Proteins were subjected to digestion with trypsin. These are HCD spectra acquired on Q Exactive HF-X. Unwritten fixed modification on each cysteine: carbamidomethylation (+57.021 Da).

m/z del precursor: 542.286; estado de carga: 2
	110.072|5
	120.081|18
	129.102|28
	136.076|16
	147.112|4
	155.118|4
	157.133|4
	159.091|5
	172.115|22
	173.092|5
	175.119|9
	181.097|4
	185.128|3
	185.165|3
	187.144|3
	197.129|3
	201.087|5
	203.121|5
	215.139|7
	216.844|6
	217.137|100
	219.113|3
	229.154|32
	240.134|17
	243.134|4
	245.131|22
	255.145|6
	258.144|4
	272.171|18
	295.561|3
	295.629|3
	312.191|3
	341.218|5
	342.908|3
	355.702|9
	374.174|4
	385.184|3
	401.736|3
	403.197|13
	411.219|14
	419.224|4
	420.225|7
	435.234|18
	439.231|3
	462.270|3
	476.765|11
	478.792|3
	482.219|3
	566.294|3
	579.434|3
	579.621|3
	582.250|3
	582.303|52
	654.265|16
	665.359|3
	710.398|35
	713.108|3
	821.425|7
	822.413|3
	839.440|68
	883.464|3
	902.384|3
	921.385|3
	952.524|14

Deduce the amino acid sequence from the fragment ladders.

The neutral mass is 1082.557 Da for the 2+ precursor at m/z 542.286.

y series, C-terminal residue first, counted from water plus a proton (19.018):
y1 175.119: +156.101 = R
y2 272.171: +97.052 = P
y3 435.234: +163.063 = Y
y4 582.303: +147.069 = F
y5 710.398: +128.095 = K
y6 839.440: +129.042 = E
y7 952.524: +113.084 = L/I
Interval from the last y ion to the full peptide (MH+): 131.04 = M

b fragments, read from the N-terminus, starting with one proton (1.007):
b2 245.131: +244.124 = tentatively F + P, or L/I + M, order unknown
b3 374.174: +129.043 = E

The peptide assignment is MIEKFYPR, for which the calculated mass is 1082.558 Da. Telling L from I takes more than these masses.

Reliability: 99%
Peak assignments: 120.081 (F immonium), 136.076 (Y immonium), 175.119 (y1), 215.139 (internal IE-CO), 217.137 (a2), 240.134 (internal EK-H2O), 243.134 (internal IE), 245.131 (b2), 255.145 (y2-NH3), 258.144 (internal EK), 272.171 (y2), 355.702 (y5++), 374.174 (b3), 411.219 (y6-H2O++), 420.225 (y6++), 435.234 (y3), 439.231 (internal KFY), 476.765 (y7++), 582.303 (y4), 710.398 (y5), 821.425 (y6-H2O), 822.413 (y6-NH3), 839.440 (y6), 952.524 (y7)